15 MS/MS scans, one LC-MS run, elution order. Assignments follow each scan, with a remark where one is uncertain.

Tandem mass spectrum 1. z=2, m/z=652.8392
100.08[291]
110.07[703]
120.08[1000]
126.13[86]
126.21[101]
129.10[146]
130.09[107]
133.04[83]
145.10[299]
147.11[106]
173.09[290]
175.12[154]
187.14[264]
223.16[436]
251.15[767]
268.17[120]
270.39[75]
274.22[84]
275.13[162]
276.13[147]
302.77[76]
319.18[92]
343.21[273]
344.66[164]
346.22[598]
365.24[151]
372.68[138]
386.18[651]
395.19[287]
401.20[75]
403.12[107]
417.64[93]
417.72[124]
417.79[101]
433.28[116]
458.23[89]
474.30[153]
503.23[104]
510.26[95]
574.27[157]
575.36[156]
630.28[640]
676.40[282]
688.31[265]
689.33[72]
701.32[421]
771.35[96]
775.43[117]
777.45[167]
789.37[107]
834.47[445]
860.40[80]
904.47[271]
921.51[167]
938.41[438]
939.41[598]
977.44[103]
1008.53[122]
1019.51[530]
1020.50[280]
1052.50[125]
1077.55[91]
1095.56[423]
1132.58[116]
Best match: ATLDEDNLK[Carbamidomethyl]TK - low
Ion assignments: y1-H2O = 129.10; y1-NH3 = 130.09; a2 = 145.10; y1 = 147.11; b2 = 173.09; b3-H2O = 268.17; b4 = 401.20; y3 = 433.28; y8++ = 510.26; y6 = 775.43; y7 = 904.47; y8 = 1019.51; y9 = 1132.58

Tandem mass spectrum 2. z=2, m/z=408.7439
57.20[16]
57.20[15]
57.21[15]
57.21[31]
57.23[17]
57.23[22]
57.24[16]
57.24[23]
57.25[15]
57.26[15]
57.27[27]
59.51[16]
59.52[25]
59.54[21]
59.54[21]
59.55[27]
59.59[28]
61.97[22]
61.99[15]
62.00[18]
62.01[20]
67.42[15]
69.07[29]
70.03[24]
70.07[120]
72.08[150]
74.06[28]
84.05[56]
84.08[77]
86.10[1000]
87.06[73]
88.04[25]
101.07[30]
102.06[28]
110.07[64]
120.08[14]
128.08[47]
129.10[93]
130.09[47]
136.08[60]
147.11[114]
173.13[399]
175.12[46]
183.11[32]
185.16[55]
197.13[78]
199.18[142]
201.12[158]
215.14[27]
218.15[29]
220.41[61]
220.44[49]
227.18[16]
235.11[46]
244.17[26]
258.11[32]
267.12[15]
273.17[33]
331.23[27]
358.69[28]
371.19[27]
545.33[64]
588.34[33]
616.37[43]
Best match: no confident match

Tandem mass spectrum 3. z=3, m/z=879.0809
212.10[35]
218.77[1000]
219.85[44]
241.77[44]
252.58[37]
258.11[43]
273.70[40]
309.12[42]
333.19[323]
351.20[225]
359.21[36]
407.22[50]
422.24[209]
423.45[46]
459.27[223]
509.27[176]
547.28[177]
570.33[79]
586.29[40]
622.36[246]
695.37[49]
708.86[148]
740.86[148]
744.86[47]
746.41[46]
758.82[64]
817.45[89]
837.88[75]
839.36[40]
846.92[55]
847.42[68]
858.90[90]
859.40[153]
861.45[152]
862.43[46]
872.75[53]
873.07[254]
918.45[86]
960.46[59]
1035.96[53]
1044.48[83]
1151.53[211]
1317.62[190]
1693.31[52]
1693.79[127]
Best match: QRVQYQDNNQERDLGQDVDTGR as its M+1 isotope - low
Ion assignments: y3 = 333.19; y5 = 547.28; y13++ = 744.86; b13++ = 837.88; y15++ = 858.90; y15++ 13C = 859.40; p-H2O+++ = 872.75; p-NH3+++ = 873.07; b7 = 918.45; y9 = 960.46; b17-NH3++ = 1035.96; b17++ = 1044.48; b19++ = 1151.53; p++ = 1317.62

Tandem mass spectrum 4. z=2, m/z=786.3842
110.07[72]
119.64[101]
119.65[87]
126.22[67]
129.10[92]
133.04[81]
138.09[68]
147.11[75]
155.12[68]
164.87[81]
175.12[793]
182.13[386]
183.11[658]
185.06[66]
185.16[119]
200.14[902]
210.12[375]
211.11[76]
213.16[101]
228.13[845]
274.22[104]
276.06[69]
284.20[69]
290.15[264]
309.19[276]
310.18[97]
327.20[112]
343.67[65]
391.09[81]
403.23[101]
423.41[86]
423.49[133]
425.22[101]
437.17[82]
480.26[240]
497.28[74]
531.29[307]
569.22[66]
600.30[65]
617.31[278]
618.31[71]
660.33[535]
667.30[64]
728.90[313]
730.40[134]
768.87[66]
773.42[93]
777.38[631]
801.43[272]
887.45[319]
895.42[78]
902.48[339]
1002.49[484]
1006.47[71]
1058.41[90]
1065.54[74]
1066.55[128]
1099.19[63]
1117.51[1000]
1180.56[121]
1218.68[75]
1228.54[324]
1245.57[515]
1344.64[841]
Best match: QVVQDN[Deamidated]NIEQIDR - high
Ion assignments: y1 = 175.12; a2 = 200.14; b2-H2O = 210.12; b2-NH3 = 211.11; b2 = 228.13; y2 = 290.15; b3-H2O = 309.19; b3-NH3 = 310.18; b3 = 327.20; y3 = 403.23; y4 = 531.29; y5 = 660.33; b6-H2O = 667.30; y6 = 773.42; p-H2O++ = 777.38; y7 = 887.45; b8-NH3 = 895.42; y8 = 1002.49; y9 = 1117.51; y10-NH3 = 1228.54; y10 = 1245.57; y11 = 1344.64

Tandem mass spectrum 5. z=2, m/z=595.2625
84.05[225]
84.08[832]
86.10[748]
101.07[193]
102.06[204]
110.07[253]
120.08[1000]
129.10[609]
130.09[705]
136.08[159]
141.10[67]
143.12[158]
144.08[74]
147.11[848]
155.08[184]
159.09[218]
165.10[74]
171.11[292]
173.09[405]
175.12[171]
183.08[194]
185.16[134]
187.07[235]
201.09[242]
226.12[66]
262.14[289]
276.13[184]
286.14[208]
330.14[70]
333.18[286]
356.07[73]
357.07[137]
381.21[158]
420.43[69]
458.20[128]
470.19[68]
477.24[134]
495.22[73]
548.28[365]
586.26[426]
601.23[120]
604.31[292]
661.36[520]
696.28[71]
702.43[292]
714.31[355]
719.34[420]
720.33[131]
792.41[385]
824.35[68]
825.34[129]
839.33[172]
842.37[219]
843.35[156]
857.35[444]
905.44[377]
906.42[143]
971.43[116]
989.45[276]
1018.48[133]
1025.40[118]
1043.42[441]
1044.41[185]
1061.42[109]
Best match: EAFQLMDADK with a sodium ion in place of a proton (+21.982 Da) (unlocalised) - fairly high
Ion assignments: imm E-H2O = 84.05; imm K-NH3 = 84.08; imm L/I = 86.10; imm Q = 101.07; a1 = 102.06; imm F = 120.08; y1-H2O = 129.10; y1-NH3 = 130.09; y1 = 147.11; a2 = 173.09; b2-H2O = 183.08; internal AD = 187.07; b2 = 201.09; y2 = 262.14; internal FQ = 276.13; b3-H2O = 330.14; y3 = 333.18; b4-H2O = 458.20; y4 = 470.19; y8++ = 495.22; p-H2O++ = 586.26; y5 = 601.23; y6 = 714.31; y7-H2O = 824.35; y7-NH3 = 825.34; b7-H2O = 839.33; y7 = 842.37; b7 = 857.35; y8-H2O = 971.43; y8 = 989.45; b9-H2O = 1025.40; b9 = 1043.42

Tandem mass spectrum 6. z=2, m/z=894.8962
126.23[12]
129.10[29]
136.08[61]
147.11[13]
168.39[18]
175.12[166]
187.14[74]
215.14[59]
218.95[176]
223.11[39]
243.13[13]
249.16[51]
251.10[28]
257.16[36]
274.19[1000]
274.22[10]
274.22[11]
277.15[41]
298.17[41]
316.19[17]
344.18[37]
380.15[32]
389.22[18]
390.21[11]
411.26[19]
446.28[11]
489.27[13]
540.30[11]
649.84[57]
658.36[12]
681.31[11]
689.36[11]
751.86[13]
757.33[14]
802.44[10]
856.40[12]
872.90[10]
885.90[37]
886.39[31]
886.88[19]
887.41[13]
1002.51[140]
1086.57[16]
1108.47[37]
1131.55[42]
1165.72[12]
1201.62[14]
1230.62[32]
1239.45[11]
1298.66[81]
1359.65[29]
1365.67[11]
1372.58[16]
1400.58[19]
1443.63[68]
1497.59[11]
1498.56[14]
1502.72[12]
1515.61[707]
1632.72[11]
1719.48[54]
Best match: not identified

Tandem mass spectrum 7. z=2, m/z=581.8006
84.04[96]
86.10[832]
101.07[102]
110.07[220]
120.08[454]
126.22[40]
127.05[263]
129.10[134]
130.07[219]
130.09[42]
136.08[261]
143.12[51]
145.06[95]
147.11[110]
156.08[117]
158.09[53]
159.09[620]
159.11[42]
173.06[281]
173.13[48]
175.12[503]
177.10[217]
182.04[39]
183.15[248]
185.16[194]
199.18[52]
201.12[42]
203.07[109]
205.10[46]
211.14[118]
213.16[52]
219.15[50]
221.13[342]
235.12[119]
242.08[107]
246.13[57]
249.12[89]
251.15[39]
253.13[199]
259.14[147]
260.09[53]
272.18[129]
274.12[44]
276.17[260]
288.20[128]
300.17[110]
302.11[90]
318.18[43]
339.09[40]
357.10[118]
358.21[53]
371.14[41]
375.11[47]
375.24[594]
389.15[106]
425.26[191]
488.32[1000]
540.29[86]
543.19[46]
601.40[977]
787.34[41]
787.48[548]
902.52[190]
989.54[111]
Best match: GDSDWLIVTR as its M+1 isotope - high
Ion assignments: imm L/I = 86.10; a2 = 145.06; y1-NH3 = 158.09; imm W = 159.09; b2 = 173.06; internal VT-CO = 173.13; y1 = 175.12; internal IV-CO = 185.16; internal VT = 201.12; internal DS = 203.07; internal IV = 213.16; b3-H2O = 242.08; y2-NH3 = 259.14; b3 = 260.09; internal WL-CO = 272.18; internal DW-CO = 274.12; y2 = 276.17; internal WL = 300.17; internal DW = 302.11; b4-H2O = 357.10; y3-NH3 = 358.21; internal SDW-H2O = 371.14; b4 = 375.11; y3 = 375.24; internal SDW = 389.15; y4 = 488.32; b5-H2O = 543.19; y5 = 601.40; y6 = 787.48; y8 = 989.54

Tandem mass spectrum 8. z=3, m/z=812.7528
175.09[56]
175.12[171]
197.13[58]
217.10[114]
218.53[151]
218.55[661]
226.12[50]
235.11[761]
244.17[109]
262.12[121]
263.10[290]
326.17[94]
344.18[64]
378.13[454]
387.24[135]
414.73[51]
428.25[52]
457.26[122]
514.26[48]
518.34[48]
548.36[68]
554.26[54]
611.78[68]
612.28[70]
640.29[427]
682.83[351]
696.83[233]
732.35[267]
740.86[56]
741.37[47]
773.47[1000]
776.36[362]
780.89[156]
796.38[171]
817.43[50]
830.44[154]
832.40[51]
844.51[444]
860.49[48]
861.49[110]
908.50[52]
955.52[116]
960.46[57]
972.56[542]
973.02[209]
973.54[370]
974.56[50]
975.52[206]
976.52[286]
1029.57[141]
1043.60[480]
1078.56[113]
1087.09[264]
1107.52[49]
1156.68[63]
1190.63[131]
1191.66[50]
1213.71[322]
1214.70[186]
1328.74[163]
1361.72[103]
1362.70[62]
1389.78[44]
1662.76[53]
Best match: DFDIERPPHDGLAQAPQFLLR as its M+1 isotope - high
Ion assignments: y1 = 175.12; internal PQ = 226.12; a2 = 235.11; b2 = 263.10; b3 = 378.13; y6++ = 387.24; internal DIER = 514.26; y4 = 548.36; b9++ = 554.26; b10++ = 611.78; b10++ 13C = 612.28; b11++ = 640.29; b12++ = 696.83; b13++ = 732.35; y6 = 773.47; b6 = 776.36; b14++ = 796.38; y15++ = 830.44; y7 = 844.51; y16++ = 908.50; y8 = 972.56; y17++ = 973.02; y18++ = 1029.57; y9 = 1043.60; y19-NH3++ = 1078.56; y19++ = 1087.09; b9 = 1107.52; y10 = 1156.68; y11 = 1213.71; y12 = 1328.74

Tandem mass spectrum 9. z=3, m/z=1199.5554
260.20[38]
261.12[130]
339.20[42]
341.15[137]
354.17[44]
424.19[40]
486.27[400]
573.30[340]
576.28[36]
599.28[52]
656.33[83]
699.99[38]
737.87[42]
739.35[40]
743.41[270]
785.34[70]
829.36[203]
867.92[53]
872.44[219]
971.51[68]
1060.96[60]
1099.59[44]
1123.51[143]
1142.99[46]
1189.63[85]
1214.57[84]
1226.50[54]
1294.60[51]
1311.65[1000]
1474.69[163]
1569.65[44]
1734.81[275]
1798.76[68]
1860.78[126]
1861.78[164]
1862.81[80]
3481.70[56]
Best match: FGSPVFM[Oxidation]SYPHFFNADPYYPDQVEGLSPNQK as its M+2 isotope - fairly high
Ion assignments: internal YP = 261.12; internal PDQ = 341.15; internal PYY = 424.19; y4 = 486.27; y5 = 573.30; y11-NH3++ = 599.28; y12++ = 656.33; y13++ = 737.87; y7 = 743.41; b14-NH3++ = 829.36; y15++ = 867.92; y8 = 872.44; y9 = 971.51; b18++ = 1060.96; y10 = 1099.59; y12-NH3 = 1294.60; y12 = 1311.65; y13 = 1474.69; y15 = 1734.81; b16 = 1860.78; b16 13C = 1861.78

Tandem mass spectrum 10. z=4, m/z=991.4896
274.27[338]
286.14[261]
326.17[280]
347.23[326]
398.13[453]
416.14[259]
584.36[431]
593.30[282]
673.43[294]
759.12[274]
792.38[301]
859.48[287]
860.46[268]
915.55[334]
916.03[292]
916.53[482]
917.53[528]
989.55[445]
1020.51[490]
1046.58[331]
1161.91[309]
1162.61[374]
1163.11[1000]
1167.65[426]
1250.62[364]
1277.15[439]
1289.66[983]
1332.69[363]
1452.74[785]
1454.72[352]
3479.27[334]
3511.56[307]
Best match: DFSQPVENTNFQTQC[Carbamidomethyl]WFLTLQAHHLGYLPAIQR as its M+3 isotope - medium; or DFSQPVENTN[Deamidated]FQTQC[Carbamidomethyl]WFLTLQAHHLGYLPAIQR as its M+2 isotope - very low; or DFSQPVEN[Deamidated]TNFQTQC[Carbamidomethyl]WFLTLQAHHLGYLPAIQR as its M+2 isotope - very low
Either deamidation, or the instrument picked a heavier isotope.
Ion assignments, taking the likeliest candidate: internal PVE = 326.17; y5 = 584.36; y15++ = 859.48; y16++ = 916.03; y16++ 13C = 916.53; y8 = 917.53; y17++ = 989.55; y19++ = 1162.61; y19++ 13C = 1163.11; y10 = 1167.65; y21++ = 1277.15; y22-NH3++ = 1332.69

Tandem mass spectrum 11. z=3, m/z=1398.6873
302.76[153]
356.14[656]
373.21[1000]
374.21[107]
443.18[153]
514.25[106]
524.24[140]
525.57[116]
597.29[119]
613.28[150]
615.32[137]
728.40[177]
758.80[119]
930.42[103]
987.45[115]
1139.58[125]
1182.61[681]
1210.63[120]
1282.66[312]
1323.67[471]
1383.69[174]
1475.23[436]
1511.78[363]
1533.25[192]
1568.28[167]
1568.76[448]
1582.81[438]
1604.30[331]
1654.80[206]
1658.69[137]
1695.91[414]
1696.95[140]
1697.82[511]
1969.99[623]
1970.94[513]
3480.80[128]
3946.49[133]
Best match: SVAPEESVSTAADGQSISQFDEYVIASNKPLEDILEPEK as its M+1 isotope - fairly high
Ion assignments: internal PEE = 356.14; y3 = 373.21; internal PEES = 443.18; b6 = 613.28; y5 = 615.32; y6 = 728.40; b10 = 987.45; y10 = 1182.61; y22++ = 1282.66; y26++ = 1475.23; y13 = 1511.78; y28++ = 1568.28; y14 = 1582.81; y15 = 1695.91; y31++ = 1697.82

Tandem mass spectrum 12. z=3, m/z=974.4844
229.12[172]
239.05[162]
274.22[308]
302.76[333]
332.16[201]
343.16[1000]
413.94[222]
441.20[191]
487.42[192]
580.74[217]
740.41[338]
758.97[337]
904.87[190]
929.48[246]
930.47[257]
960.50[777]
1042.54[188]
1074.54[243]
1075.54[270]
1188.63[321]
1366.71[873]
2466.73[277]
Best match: LNDLVDESDPDLDLPNIIHAFQAAER as its M+1 isotope - low
Ion assignments: internal DL = 229.12; b3 = 343.16; internal DPDL = 441.20; y13++ = 740.41; y8 = 929.48; y17++ = 960.50; y9 = 1042.54; y12 = 1366.71

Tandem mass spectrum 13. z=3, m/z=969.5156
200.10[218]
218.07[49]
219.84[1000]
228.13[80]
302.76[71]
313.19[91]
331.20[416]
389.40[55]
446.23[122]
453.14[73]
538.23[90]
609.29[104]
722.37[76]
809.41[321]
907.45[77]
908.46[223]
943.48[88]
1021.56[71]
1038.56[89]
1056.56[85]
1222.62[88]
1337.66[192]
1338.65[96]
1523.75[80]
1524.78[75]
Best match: AQLEETLSAIVVQSVDSNLVSIYDPSK as its M+1 isotope - fairly high
Ion assignments: b2 = 200.10; internal VQ = 228.13; b3 = 313.19; y3 = 331.20; y4 = 446.23; y5 = 609.29; y6 = 722.37; y7 = 809.41; y8 = 908.46; b9 = 943.48; y9 = 1021.56; b10-H2O = 1038.56; b10 = 1056.56; y11 = 1222.62; y12 = 1337.66; y14 = 1523.75

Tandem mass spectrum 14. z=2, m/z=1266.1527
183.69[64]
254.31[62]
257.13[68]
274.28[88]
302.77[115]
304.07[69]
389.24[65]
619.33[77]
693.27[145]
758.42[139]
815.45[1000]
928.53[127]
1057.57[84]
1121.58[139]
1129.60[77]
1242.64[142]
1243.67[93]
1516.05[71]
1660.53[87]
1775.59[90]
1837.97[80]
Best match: DDLDAYIQQLINAEIPVTELEK as its M+1 isotope - fairly high
Ion assignments: internal QQ = 257.13; y3 = 389.24; y5 = 619.33; b6 = 693.27; y7 = 815.45; y8 = 928.53; y9 = 1057.57; y11 = 1242.64

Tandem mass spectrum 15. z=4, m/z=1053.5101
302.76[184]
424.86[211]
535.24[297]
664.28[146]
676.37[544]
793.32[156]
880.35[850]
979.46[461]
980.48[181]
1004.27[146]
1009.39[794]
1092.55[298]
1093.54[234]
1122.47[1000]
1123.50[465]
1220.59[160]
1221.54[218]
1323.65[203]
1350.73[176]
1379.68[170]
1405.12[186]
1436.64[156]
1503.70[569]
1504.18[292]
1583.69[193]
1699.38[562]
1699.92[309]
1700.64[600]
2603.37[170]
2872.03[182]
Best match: IVC[Carbamidomethyl]TFTEQLLPVATEIC[Carbamidomethyl]QHLATTFSQVLESEEGSDEK as its M+1 isotope - low; or IVC[Carbamidomethyl]TFTEQLLPVATEIC[Carbamidomethyl]Q[Deamidated]HLATTFSQVLESEEGSDEK - low
Either deamidation, or the instrument picked a heavier isotope.
Ion assignments, taking the likeliest candidate: y5 = 535.24; y6 = 664.28; y7 = 793.32; y8 = 880.35; b8 = 979.46; y9 = 1009.39; b9 = 1092.55; y10 = 1122.47; y11 = 1221.54; y25++ = 1405.12; y13 = 1436.64; y14 = 1583.69

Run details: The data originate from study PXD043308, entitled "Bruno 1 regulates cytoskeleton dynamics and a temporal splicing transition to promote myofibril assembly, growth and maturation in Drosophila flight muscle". The material is from Drosophila melanogaster. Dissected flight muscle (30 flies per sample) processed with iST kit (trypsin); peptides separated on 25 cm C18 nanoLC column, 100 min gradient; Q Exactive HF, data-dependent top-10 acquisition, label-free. Conditions of this sample: material: flight muscle. The proteins were cleaved with trypsin. Spectra from Q Exactive HF, fragmentation method HCD.